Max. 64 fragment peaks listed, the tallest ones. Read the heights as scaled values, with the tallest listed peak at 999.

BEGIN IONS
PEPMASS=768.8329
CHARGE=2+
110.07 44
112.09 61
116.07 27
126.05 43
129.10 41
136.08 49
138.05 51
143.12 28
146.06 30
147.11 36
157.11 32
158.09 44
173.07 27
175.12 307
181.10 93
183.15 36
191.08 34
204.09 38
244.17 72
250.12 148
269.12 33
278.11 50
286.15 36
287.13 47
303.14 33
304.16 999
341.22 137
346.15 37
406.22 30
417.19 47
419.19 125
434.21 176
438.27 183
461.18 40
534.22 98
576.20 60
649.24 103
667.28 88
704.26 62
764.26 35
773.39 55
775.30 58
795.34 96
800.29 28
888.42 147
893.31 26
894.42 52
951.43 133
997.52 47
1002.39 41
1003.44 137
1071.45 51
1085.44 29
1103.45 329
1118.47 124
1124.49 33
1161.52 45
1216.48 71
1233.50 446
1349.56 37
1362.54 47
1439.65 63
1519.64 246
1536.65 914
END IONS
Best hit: NYRPIEDDDDER (high)
Elemental formula: C62H93N19O27
Calculated monoisotopic mass: 1535.6488 Da
Precursor mass error: +1.6 ppm
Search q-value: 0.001
Order taken from the database: N1-Y2, P4-I5
What each peak is: y1 = 175.12 | y2 = 304.16 | y3 = 419.19 | y4 = 534.22 | y5 = 649.24 | y6 = 764.26 | y7 = 893.31 | y9 = 1103.45 | b2 = 278.11 | b3 = 434.21 | b6 = 773.39 | b7 = 888.42 | b8 = 1003.44 | b9 = 1118.47 | b10 = 1233.50 | b11 = 1362.54 | y1-H2O = 157.11 | y1-NH3 = 158.09 | y2-H2O = 286.15 | y2-NH3 = 287.13 | y9-H2O = 1085.44 | b3-NH3 = 417.19 | b10-NH3 = 1216.48 | a2 = 250.12 | a3 = 406.22 | prec = 1536.65 | Imm-R-NH3 = 112.09 | Imm-Y = 136.08

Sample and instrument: The study covers Spodoptera frugiperda and Trichoplusia ni. Recorded for this sample: strain: Sf21; material: cells; extract: tryptic peptides, high pH reversed-phase prefractionated; method: MaxQuant Andromeda peak list, HCD FTMS. Cleavage enzyme: trypsin. Note that fragments of known charge are reported as if singly charged.